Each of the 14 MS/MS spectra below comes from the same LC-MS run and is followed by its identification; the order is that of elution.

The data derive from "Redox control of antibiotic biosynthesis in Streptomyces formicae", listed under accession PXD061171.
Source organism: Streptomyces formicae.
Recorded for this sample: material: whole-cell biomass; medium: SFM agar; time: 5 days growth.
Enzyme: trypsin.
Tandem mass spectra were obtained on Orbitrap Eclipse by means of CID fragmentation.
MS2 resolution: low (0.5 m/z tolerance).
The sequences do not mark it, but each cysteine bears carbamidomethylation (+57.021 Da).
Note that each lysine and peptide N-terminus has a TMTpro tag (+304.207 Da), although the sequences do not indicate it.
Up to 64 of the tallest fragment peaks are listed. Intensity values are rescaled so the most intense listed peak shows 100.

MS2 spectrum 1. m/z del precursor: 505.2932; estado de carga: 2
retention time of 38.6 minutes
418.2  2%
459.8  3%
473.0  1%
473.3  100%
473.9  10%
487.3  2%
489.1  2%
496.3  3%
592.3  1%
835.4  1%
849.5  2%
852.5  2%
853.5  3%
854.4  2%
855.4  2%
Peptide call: IAGM[Oxidation]AAR
Conf.: probable
Other contenders: none
Precursor error: +0.7 ppm
Share of listed intensity explained: 2%
Precursor neutral mass: 1008.572 Da
Ion assignments: p-H2O^2+ at 496.3

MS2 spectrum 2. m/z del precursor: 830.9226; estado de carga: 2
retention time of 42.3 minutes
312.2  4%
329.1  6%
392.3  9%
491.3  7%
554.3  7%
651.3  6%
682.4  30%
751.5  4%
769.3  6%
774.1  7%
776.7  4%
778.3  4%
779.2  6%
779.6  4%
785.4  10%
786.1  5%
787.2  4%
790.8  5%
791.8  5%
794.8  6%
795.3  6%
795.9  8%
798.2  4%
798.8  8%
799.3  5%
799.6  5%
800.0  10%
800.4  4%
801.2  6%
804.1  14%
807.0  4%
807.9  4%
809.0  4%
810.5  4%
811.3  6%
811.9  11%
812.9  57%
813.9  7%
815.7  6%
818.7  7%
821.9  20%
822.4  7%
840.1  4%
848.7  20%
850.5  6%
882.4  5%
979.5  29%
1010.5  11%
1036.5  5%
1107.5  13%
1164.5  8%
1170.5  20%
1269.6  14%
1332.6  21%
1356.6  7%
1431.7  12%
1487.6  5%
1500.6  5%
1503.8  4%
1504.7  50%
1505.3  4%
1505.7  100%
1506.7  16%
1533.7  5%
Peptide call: SVCGAAEGAGPAPGR
Conf.: confident
Other contenders: none
Precursor error: -1.0 ppm
Share of listed intensity explained: 32%
Precursor neutral mass: 1659.831 Da
Ion assignments: y3 at 329.1 | y6 at 554.3 | y8 at 682.4 | y9 at 811.3 | y10 at 882.4 | y12 at 1010.5 | y13 at 1170.5 | y14 at 1269.6 | b1 at 392.3 | b2 at 491.3 | b3 at 651.3 | b6 at 850.5 | b7 at 979.5 | b8 at 1036.5 | b9 at 1107.5 | b10 at 1164.5 | b12 at 1332.6 | y3-NH3 at 312.2 | a5 at 751.5 | p-H2O^2+ at 821.9

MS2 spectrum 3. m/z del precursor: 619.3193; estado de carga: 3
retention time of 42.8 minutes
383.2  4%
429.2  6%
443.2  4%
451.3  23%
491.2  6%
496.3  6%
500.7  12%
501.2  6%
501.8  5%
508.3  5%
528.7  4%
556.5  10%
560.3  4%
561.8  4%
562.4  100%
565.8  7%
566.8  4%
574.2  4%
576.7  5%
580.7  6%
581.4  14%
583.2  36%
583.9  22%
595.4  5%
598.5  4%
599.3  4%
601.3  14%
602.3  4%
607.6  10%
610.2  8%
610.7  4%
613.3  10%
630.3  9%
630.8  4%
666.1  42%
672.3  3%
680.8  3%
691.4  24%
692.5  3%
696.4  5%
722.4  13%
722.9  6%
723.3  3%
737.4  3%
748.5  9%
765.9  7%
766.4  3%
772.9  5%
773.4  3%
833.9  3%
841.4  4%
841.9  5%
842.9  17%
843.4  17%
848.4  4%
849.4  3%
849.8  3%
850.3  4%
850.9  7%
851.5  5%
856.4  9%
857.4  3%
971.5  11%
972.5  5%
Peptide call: ATVDGHDCTVLAHR
Conf.: confident
Other contenders: none
Precursor error: +1.6 ppm
Share of listed intensity explained: 24%
Precursor neutral mass: 1854.936 Da
Ion assignments: y3 at 383.2 | y4 at 496.3 | y5 at 595.4 | y6 at 696.4 | y7 at 856.4 | y8 at 971.5 | y10^2+ at 583.2 | b4 at 691.4 | b5 at 748.5 | b7^2+ at 500.7 | p-H2O^3+ at 613.3 | b4 isotope at 692.5 | y7 isotope at 857.4 | y8 isotope at 972.5

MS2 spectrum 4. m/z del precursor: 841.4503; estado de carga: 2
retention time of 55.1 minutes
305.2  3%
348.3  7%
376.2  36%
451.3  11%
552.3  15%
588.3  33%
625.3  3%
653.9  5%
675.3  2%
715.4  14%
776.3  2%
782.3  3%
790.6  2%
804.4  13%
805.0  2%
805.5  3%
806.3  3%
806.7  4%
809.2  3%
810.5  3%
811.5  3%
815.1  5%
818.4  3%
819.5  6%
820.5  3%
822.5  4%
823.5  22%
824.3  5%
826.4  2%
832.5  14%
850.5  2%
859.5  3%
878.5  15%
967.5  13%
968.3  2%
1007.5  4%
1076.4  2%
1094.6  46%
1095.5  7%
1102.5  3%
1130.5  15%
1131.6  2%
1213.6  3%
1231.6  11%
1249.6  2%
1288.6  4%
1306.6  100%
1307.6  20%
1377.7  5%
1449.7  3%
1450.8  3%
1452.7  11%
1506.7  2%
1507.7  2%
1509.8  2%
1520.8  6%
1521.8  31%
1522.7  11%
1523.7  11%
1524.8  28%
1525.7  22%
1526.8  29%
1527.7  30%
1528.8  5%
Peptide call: APDSEYYTK
Conf.: confident
Other contenders: none
Precursor error: +0.3 ppm
Share of listed intensity explained: 58%
Precursor neutral mass: 1680.886 Da
Ion assignments: y1 at 451.3 | y2 at 552.3 | y3 at 715.4 | y4 at 878.5 | y5 at 1007.5 | y6 at 1094.6 | y8 at 1306.6 | y8^2+ at 653.9 | b1 at 376.2 | b3 at 588.3 | b4 at 675.3 | b5 at 804.4 | b6 at 967.5 | b7 at 1130.5 | b8 at 1231.6 | y8-H2O at 1288.6 | b8-H2O at 1213.6 | a1 at 348.3 | a5 at 776.3 | a7 at 1102.5 | p-H2O^2+ at 832.5 | b6 isotope at 968.3 | y6 isotope at 1095.5 | b7 isotope at 1131.6 | y8 isotope at 1307.6

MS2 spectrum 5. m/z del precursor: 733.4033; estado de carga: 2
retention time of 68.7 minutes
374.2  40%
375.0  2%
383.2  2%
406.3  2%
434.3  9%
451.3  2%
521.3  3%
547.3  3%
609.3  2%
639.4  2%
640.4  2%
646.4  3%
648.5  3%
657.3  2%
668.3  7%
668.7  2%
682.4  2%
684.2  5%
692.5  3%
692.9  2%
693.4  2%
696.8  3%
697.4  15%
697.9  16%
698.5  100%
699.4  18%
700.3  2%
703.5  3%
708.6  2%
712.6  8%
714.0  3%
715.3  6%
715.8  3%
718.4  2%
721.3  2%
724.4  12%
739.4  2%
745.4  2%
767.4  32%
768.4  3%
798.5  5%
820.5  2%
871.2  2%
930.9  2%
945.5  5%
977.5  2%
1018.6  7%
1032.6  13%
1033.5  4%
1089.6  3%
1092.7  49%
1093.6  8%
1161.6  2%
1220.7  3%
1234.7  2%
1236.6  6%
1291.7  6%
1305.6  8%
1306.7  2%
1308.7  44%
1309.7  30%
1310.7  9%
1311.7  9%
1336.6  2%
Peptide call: ESFVPLDGAAR
Conf.: confident
Other contenders: none
Precursor error: +1.6 ppm
Share of listed intensity explained: 41%
Precursor neutral mass: 1464.792 Da
Ion assignments: y4 at 374.2 | y7 at 699.4 | y8 at 798.5 | y9 at 945.5 | y10 at 1032.6 | b1 at 434.3 | b2 at 521.3 | b3 at 668.3 | b4 at 767.4 | b6 at 977.5 | b7 at 1092.7 | b9 at 1220.7 | b10 at 1291.7 | a1 at 406.3 | a3 at 640.4 | p-H2O^2+ at 724.4 | y4 isotope at 375.0 | y7 isotope at 700.3 | b4 isotope at 768.4 | y10 isotope at 1033.5 | b7 isotope at 1093.6

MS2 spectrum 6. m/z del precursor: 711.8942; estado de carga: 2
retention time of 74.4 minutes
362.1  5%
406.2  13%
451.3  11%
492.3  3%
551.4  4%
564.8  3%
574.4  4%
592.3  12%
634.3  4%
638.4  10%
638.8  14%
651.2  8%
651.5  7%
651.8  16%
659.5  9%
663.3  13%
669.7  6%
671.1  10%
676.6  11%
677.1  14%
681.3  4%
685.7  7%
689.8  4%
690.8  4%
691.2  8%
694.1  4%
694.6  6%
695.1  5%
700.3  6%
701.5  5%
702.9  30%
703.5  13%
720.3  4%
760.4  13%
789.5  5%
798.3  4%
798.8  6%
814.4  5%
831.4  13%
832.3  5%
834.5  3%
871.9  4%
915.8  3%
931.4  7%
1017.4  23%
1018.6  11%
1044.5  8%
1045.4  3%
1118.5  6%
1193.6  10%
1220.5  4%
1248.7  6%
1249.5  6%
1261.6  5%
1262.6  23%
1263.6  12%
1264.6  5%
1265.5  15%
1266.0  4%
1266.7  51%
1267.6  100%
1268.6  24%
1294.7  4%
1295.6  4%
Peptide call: TWAGPNIGFR
Conf.: confident
Other contenders: none
Precursor error: -0.1 ppm
Share of listed intensity explained: 27%
Precursor neutral mass: 1421.774 Da
Ion assignments: y4 at 492.3 | y7 at 760.4 | y8 at 831.4 | y9 at 1017.4 | b1 at 406.2 | b2 at 592.3 | b3 at 663.3 | b4 at 720.3 | b6 at 931.4 | b7 at 1044.5 | b9 at 1248.7 | y3-NH3 at 362.1 | y8-NH3 at 814.4 | b2-H2O at 574.4 | a5 at 789.5 | p-H2O^2+ at 702.9 | y8 isotope at 832.3 | y9 isotope at 1018.6 | b7 isotope at 1045.4

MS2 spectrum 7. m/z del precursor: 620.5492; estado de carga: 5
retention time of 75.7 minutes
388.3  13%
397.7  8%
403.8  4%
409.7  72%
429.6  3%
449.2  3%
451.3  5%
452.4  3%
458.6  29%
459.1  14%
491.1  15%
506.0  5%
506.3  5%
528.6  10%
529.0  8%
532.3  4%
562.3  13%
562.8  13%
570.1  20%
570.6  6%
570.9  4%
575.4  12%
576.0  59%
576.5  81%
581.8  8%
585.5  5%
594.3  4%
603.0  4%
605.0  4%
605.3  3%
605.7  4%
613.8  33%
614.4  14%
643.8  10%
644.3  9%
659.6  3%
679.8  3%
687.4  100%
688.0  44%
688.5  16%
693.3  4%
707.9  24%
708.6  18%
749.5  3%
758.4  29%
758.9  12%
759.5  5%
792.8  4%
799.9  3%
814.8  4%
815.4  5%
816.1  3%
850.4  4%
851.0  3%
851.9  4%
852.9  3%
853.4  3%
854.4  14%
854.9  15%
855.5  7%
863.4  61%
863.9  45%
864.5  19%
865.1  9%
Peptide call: LNM[Oxidation]DKFPLTGAYTTYAVHK
Conf.: confident
Other contenders: none
Precursor error: +0.1 ppm
Share of listed intensity explained: 33%
Precursor neutral mass: 3097.710 Da
Ion assignments: y1 at 451.3 | y3 at 687.4 | y7^2+ at 562.3 | y8^2+ at 643.8 | y10^2+ at 707.9 | y11^2+ at 758.9 | y13^2+ at 863.4 | y13^3+ at 576.0 | b2 at 532.3 | b5^2+ at 613.8

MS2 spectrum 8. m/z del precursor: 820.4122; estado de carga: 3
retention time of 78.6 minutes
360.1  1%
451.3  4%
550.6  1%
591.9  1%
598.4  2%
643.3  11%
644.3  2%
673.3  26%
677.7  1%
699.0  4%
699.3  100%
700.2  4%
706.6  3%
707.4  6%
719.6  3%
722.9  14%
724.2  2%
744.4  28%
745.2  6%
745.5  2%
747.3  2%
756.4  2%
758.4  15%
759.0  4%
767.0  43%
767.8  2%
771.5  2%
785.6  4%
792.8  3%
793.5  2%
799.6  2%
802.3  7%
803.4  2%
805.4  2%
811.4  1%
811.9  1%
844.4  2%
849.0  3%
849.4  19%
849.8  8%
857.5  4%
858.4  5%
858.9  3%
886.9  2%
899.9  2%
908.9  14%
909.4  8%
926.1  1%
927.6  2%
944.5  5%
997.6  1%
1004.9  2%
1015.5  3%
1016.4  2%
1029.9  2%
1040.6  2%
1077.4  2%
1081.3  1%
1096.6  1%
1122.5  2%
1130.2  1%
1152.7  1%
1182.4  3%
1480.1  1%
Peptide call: VENAEYDGYVASITPEELR
Conf.: probable
Other contenders: none
Precursor error: -1.7 ppm
Share of listed intensity explained: 37%
Precursor neutral mass: 2458.215 Da
Ion assignments: y5 at 643.3 | y6 at 744.4 | y7 at 857.5 | y8 at 944.5 | y9 at 1015.5 | b8 at 1182.4 | b9^2+ at 673.3 | b10^2+ at 722.9 | b11^2+ at 758.4 | b13^2+ at 858.4 | b14^2+ at 908.9 | b12-H2O^2+ at 792.8 | b13-H2O^2+ at 849.4 | y5 isotope at 644.3 | y9 isotope at 1016.4

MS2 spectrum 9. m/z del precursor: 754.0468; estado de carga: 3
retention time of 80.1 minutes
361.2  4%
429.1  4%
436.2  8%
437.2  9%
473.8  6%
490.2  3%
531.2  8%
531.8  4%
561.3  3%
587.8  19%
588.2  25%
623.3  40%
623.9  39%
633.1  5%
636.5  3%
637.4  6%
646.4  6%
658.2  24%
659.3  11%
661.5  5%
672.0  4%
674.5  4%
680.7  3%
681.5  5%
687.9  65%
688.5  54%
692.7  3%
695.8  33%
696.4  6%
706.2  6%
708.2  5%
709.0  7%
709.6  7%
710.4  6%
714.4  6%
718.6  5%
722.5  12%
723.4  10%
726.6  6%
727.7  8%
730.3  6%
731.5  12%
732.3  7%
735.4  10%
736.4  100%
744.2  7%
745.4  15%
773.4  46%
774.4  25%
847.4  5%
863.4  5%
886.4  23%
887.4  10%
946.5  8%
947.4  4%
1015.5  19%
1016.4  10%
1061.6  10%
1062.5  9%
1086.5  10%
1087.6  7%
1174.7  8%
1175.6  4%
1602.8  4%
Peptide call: ALADGDVDLAEIDPAEADR
Conf.: confident
Other contenders: none
Precursor error: -0.2 ppm
Share of listed intensity explained: 44%
Precursor neutral mass: 2259.119 Da
Ion assignments: y3 at 361.2 | y4 at 490.2 | y5 at 561.3 | y7 at 773.4 | y9 at 1015.5 | y10 at 1086.5 | b6 at 847.4 | b7 at 946.5 | b8 at 1061.6 | b8^2+ at 531.2 | b9 at 1174.7 | b9^2+ at 588.2 | b10^2+ at 623.3 | b11^2+ at 687.9 | b13 at 1602.8 | b5-H2O at 714.4 | b12-H2O^2+ at 735.4 | y6 or y12^2+ at 658.2 | y8 or y17^2+ at 886.4 | y7 isotope at 774.4 | b7 isotope at 947.4 | y9 isotope at 1016.4 | y10 isotope at 1087.6 | b9 isotope at 1175.6

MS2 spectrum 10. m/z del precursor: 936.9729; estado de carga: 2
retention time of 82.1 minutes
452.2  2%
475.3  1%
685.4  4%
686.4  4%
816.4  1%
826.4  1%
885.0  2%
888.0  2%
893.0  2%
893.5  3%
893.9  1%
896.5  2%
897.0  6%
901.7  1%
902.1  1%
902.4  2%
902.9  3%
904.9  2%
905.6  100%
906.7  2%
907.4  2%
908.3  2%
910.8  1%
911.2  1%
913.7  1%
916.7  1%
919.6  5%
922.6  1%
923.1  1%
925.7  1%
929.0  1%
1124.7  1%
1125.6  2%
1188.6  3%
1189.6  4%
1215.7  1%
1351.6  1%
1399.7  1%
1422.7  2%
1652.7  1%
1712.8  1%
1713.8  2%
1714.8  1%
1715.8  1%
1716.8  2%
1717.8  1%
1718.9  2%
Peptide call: FANQM[Oxidation]FEPIWNR
Conf.: probable
Other contenders: none
Precursor error: -0.0 ppm
Share of listed intensity explained: 4%
Precursor neutral mass: 1871.931 Da
Ion assignments: y5 at 685.4 | b7 at 1188.6

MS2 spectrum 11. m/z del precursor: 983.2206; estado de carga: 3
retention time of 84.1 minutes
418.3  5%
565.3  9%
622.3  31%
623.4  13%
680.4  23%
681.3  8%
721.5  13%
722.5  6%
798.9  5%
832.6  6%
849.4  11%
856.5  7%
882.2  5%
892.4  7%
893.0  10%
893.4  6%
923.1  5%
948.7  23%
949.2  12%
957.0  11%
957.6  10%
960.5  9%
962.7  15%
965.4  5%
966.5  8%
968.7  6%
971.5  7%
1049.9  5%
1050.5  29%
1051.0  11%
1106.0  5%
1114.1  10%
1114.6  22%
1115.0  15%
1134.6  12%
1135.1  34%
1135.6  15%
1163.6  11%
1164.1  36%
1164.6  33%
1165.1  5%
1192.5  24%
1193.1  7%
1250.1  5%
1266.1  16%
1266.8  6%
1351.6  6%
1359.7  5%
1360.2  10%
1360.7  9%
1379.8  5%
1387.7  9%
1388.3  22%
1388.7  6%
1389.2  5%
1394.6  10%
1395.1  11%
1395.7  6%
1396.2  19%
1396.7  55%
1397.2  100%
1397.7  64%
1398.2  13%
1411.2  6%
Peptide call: LFDGTQASLNKWEQVGGGK
Conf.: confident
Other contenders: none
Precursor error: +0.5 ppm
Share of listed intensity explained: 39%
Precursor neutral mass: 2946.640 Da
Ion assignments: y4 at 622.3 | y5 at 721.5 | y6 at 849.4 | y8 at 1164.6 | y9^2+ at 798.9 | y15^2+ at 1106.0 | y16^2+ at 1135.1 | y18^2+ at 1266.1 | b1 at 418.3 | b3 at 680.4 | b6 at 966.5 | b10 at 1351.6 | b11^2+ at 893.0 | b13^2+ at 1050.5 | b14^2+ at 1114.6 | b15^2+ at 1164.1 | y6-NH3 at 832.6 | y7-H2O at 960.5 | y3 or b2 at 565.3 | y17^2+ or b16^2+ at 1192.5 | y4 isotope at 623.4 | b3 isotope at 681.3 | y5 isotope at 722.5

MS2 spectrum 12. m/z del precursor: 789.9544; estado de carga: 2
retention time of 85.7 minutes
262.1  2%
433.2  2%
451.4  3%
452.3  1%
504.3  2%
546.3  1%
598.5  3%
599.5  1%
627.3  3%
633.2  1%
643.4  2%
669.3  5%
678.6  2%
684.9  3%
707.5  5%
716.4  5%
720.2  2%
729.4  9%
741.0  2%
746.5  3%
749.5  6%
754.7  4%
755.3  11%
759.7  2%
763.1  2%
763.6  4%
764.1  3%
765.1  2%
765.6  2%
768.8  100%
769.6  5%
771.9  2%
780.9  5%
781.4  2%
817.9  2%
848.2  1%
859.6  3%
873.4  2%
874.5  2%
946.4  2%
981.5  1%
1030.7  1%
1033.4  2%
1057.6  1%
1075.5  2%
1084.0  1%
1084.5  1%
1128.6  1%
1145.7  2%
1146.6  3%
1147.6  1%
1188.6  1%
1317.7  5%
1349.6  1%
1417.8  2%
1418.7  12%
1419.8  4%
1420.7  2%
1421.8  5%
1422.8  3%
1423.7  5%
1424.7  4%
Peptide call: QLSLISELESR
Conf.: probable
Other contenders: none
Precursor error: -0.4 ppm
Share of listed intensity explained: 14%
Precursor neutral mass: 1577.894 Da
Ion assignments: y2 at 262.1 | y9 at 1033.4 | y10 at 1146.6 | b1 at 433.2 | b4 at 746.5 | b5 at 859.6 | b7 at 1075.5 | b9 at 1317.7 | b4-NH3 at 729.4 | p-H2O^2+ at 780.9 | y10 isotope at 1147.6

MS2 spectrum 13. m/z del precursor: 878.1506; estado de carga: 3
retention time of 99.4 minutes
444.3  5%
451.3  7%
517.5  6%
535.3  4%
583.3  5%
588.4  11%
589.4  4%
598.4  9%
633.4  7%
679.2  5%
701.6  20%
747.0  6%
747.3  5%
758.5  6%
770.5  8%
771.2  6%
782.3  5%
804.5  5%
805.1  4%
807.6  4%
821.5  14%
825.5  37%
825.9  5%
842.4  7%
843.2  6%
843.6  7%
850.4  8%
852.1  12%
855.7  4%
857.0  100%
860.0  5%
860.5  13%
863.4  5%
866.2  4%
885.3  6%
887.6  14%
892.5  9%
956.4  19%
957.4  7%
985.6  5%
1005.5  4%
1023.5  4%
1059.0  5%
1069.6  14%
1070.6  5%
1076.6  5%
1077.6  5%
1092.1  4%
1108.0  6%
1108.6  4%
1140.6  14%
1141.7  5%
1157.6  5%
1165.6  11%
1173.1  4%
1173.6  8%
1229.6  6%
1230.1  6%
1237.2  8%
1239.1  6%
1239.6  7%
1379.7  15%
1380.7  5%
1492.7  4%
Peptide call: IVAIGEYDVDLALADHM[Oxidation]VVLR
Conf.: confident
Other contenders: none
Precursor error: +1.3 ppm
Share of listed intensity explained: 33%
Precursor neutral mass: 2631.430 Da
Ion assignments: y5 at 633.4 | y6 at 770.5 | y8 at 956.4 | y9 at 1069.6 | y9^2+ at 535.3 | y10 at 1140.6 | y20^2+ at 1108.0 | b2 at 517.5 | b3 at 588.4 | b4 at 701.6 | b5 at 758.5 | b6 at 887.6 | b8 at 1165.6 | b10 at 1379.7 | b11^2+ at 747.0 | b19^2+ at 1173.1 | b20^2+ at 1229.6 | b3 isotope at 589.4 | y9 isotope at 1070.6 | y10 isotope at 1141.7 | b10 isotope at 1380.7

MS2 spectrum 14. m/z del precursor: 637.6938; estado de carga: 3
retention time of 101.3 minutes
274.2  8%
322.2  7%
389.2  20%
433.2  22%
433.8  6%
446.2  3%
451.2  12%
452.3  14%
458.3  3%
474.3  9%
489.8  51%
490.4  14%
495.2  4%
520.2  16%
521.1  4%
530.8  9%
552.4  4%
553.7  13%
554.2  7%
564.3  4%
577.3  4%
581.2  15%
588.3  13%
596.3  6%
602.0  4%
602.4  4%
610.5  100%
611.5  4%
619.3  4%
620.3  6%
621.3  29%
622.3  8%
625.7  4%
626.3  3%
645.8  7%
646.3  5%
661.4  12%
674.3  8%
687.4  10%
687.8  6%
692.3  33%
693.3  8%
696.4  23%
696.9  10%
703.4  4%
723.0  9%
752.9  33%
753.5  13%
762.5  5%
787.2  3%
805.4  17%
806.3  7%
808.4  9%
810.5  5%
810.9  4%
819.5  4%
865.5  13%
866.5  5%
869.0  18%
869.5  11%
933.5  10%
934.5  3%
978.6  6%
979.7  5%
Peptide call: TLAAFGLQLATMDVR
Conf.: confident
Other contenders: none
Precursor error: -1.3 ppm
Share of listed intensity explained: 63%
Precursor neutral mass: 1910.060 Da
Ion assignments: y2 at 274.2 | y3 at 389.2 | y4 at 520.2 | y5 at 621.3 | y6 at 692.3 | y7 at 805.4 | y8 at 933.5 | y10^2+ at 552.4 | y11^2+ at 625.7 | y14^2+ at 753.5 | b4 at 661.4 | b5 at 808.4 | b6 at 865.5 | b7 at 978.6 | b7^2+ at 489.8 | b8^2+ at 553.7 | b9^2+ at 610.5 | b11^2+ at 696.4 | b13^2+ at 819.5 | b14^2+ at 869.0 | y6-H2O at 674.3 | b11-H2O^2+ at 687.4 | b13-H2O^2+ at 810.5 | y4 isotope at 521.1 | y5 isotope at 622.3 | y6 isotope at 693.3 | y7 isotope at 806.3 | b6 isotope at 866.5 | y8 isotope at 934.5 | b7 isotope at 979.7